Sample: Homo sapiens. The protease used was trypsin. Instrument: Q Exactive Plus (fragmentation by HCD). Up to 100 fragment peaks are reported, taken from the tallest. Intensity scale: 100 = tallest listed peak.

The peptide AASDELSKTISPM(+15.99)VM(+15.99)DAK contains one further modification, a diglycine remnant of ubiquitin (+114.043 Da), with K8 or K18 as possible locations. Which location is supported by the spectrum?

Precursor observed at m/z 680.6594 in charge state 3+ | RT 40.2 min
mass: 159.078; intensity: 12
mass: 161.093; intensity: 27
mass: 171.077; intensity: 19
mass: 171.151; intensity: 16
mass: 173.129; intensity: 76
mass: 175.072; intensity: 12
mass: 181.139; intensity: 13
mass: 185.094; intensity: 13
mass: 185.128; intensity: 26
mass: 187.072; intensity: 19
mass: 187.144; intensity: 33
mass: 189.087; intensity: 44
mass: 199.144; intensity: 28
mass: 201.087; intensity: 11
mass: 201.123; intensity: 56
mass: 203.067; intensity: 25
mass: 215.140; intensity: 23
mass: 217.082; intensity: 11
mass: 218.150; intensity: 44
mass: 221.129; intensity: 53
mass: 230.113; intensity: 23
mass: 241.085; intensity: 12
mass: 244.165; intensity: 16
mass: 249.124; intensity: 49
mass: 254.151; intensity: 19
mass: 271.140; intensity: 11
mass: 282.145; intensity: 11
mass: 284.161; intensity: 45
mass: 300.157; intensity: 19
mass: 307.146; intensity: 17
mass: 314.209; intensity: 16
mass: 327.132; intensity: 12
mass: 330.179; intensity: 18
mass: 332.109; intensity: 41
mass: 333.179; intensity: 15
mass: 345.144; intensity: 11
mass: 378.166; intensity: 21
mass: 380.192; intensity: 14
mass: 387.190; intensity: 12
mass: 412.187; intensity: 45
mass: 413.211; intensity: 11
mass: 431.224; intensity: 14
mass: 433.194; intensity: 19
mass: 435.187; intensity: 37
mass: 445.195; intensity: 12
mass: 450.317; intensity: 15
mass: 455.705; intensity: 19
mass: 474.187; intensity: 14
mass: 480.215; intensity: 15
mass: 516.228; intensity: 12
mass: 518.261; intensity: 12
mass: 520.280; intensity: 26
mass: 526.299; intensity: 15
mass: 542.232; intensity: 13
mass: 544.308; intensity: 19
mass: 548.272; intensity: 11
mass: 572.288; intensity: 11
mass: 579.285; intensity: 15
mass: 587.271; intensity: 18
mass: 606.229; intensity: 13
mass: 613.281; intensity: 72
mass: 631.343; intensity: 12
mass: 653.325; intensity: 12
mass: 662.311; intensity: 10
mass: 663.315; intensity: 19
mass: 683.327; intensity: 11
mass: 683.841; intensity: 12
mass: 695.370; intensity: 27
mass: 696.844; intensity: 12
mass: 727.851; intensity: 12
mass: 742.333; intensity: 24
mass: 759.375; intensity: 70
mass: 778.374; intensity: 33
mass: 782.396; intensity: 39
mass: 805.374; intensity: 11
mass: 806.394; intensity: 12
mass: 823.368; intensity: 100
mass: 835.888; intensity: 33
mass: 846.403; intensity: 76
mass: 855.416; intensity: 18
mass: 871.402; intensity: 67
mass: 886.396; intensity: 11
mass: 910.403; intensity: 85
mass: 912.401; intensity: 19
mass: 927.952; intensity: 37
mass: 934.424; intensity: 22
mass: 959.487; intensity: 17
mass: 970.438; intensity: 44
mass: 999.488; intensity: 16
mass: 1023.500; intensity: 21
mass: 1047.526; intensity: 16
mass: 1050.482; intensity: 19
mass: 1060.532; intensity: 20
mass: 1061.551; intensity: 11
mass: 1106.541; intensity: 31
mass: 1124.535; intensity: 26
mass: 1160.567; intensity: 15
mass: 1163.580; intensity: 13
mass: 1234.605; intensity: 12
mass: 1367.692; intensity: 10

With the modification at K8, the peptide reads AASDELSK(+114.04)TISPM(+15.99)VM(+15.99)DAK. The assignment to K8 agrees with y7++ at 412.187, y7 at 823.368 and y8 at 910.403, while the assignment to K18 does not.

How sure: near certain, 99%
Annotation:
201.123 y2-NH3
218.150 y2
230.113 b3
327.132 b4-H2O
332.109 internal SDE
333.179 y3
345.144 b4
380.192 y7-CH4SO++
412.187 y7++
431.224 internal SK(+114.04)T
445.195 internal SDEL
455.705 y8++
474.187 b5
480.215 y4
544.308 internal LSK(+114.04)T
579.285 y5
587.271 b6
606.229 internal PM(+15.99)VM(+15.99)D
683.841 y11++
759.375 y7-CH4SO
805.374 y7-H2O
823.368 y7
846.403 y8-CH4SO
910.403 y8
959.487 y9-CH4SO
999.488 b9-H2O
1023.500 y9
1060.532 y10-CH4SO
1106.541 y10-H2O
1124.535 y10